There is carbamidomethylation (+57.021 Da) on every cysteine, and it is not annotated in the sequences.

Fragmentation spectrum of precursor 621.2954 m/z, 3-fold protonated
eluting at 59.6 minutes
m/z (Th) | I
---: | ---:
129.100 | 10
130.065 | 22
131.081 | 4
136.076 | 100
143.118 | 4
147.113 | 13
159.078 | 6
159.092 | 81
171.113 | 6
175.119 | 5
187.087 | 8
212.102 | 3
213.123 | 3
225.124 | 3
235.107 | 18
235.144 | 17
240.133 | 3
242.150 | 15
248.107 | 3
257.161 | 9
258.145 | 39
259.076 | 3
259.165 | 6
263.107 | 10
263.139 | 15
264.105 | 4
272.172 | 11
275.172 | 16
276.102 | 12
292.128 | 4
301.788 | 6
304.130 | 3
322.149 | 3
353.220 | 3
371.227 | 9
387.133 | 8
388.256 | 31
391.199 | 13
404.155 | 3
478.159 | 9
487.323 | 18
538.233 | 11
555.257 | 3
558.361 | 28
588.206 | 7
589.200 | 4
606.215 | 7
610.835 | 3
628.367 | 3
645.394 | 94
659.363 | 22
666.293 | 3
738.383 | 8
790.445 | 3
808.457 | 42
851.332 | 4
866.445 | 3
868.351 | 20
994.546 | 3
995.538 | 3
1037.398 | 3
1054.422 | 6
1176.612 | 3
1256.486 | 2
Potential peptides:
- VYQM[Oxidation]QSDWYSAVLQK - secure, 99%
Modifications: oxidation on M4; Molecular formula: C84H124N20O26S; Precursor error: -3.9 ppm; Bond coverage: 12 of 14; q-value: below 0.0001; Protein match: Glutaminase A (SMACR_02525, A0A8S8ZQD4); Residues: 729-743; Protein's organism: Sordaria macrospora; Neutral mass: 1860.864 Da
Assignments: Y immonium 136.076, y6 645.394, W immonium 159.092, y7 808.457, y2-NH3 258.145, y3 388.256, y5 558.361, b7 868.351, y4 487.323, a2 235.144, y2 275.172, internal-LQ 242.150, b2 263.139, b3 391.199, y1 147.113, internal-QM[Oxidation] 276.102, b4 538.233, internal-M[Oxidation]QSD 478.159, y2-H2O 257.161, y3-NH3 371.227, internal-AV 171.113, b8 1054.422, internal-SA 159.078, internal-AV-CO 143.118, internal-SA-CO 131.081, b7-NH3 851.332, internal-YQ 292.128, y6-NH3 628.367, internal-QM[Oxidation]-CO 248.107, b5 666.293, y8 994.546, b8-NH3 1037.398, y7-H2O 790.445

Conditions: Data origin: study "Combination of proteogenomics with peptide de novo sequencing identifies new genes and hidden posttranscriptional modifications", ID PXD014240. Source species: Sordaria macrospora. Conditions of this sample: strain: R19027 (wild type); genotype: wild type; genome: PRJNA391581; material: mycelium; time: 7 days; medium: BMM liquid medium; method: trypsin digestion, pH 8. Protease: trypsin.